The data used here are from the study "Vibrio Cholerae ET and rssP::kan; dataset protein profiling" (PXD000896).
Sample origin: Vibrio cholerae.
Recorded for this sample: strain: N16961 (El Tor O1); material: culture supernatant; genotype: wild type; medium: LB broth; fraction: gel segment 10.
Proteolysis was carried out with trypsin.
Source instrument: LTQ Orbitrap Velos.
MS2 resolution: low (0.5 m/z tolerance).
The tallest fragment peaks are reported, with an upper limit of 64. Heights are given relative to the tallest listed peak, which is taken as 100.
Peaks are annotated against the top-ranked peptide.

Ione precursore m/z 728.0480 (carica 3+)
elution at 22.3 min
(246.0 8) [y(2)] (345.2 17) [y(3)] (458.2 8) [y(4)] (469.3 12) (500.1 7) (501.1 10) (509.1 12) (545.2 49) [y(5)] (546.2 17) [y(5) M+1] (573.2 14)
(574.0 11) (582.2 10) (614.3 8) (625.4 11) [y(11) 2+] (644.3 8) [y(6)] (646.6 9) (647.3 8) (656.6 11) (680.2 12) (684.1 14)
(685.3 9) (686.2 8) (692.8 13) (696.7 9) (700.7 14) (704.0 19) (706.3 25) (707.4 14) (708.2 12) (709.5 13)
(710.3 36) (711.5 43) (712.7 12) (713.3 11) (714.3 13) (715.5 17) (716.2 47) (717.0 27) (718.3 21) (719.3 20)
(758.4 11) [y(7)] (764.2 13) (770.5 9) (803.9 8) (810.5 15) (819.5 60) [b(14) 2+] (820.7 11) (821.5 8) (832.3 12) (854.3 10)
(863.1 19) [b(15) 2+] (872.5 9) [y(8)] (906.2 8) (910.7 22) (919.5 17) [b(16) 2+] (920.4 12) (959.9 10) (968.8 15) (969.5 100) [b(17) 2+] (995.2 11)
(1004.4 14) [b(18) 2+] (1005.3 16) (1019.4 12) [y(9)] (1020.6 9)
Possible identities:
  HFITLYGTTEFNNVSLVAR 99%
Modified residues: none | Chemical formula: C100H152N26O29 | Intensity explained: 34% | Bonds covered: 10 of 18 | Precursor neutral mass: 2181.122 Da